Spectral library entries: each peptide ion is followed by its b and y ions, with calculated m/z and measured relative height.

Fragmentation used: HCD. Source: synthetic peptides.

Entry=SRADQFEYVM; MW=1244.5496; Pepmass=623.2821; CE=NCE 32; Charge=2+
150.058:2294 y1
249.127:1863 y2
353.169:351 b6++
417.691:660 b7++
430.204:954 b4
499.222:415 b8++
558.263:1129 b5
705.331:1699 b6
834.374:10000 b7
997.437:7622 b8
1096.506:1553 b9

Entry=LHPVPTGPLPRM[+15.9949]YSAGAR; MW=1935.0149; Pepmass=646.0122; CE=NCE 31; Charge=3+
175.119:292 y1
251.150:6733 b2
303.178:25 y3
348.203:105 b3
374.215:30 y4
447.271:142 b4
617.822:38 y11++
624.310:36 y6
646.332:1183 y12++
696.856:130 y13++
745.383:1787 y14++
794.917:284 y15++
843.443:10000 y16++

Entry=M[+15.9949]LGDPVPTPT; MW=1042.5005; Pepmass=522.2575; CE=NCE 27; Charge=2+
120.066:2034 y1
217.118:10000 y2
261.127:3914 b2
318.166:211 y3
415.219:1547 y4
433.175:2189 b4
514.287:184 y5
530.228:264 b5
629.296:3997 b6

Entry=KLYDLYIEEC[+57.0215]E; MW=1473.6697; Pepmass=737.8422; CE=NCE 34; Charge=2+
148.060:3213 y1
242.186:433 b2
308.091:10000 y2
398.716:75 b6++
405.250:1043 b3
437.134:725 y3
455.258:71 b7++
519.779:58 b8++
520.277:1349 b4
566.176:312 y4
633.361:1957 b5
679.260:254 y5
796.424:3113 b6
842.324:93 y6
909.508:2297 b7
1038.551:1438 b8
1167.593:877 b9
1327.624:72 b10

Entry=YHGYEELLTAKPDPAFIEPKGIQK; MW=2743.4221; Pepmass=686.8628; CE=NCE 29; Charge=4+
147.113:2334 y1
275.171:596 y2
301.130:10000 b2
335.716:2998 y6++
358.151:1301 b3
390.153:159 b6++
445.277:1283 y4
446.695:479 b7++
456.779:769 y8++
503.237:269 b8++
521.214:404 b4
523.300:251 y14+++
530.313:803 y9++
553.761:356 b9++
573.372:585 y5
580.661:475 y16+++
614.358:4385 y11++
618.356:239 y17+++
649.328:185 b17+++
650.257:585 b5
656.051:434 y18+++
670.425:8472 y6
671.872:589 y12++
699.065:214 y19+++
720.398:4949 y13++
742.079:454 y20+++
759.367:2568 b13++
779.299:1926 b6
784.446:1368 y14++
786.399:396 b21+++
796.433:423 y21+++
799.467:2971 y7
807.894:312 b14++
815.441:4404 y22+++
819.964:1217 y15++
843.412:3469 b15++
861.127:380 y23+++
870.488:2283 y16++
892.384:3040 b7
912.551:2214 y8
916.946:2460 b16++
927.030:1656 y17++
973.488:572 b17++
983.572:499 y18++
1005.468:1915 b8
1038.010:455 b18++
1048.094:273 y19++
1059.620:1002 y9
1106.515:782 b9
1112.615:249 y20++
1130.657:241 y10
1177.552:1052 b10
1227.710:939 y11
1439.789:670 y13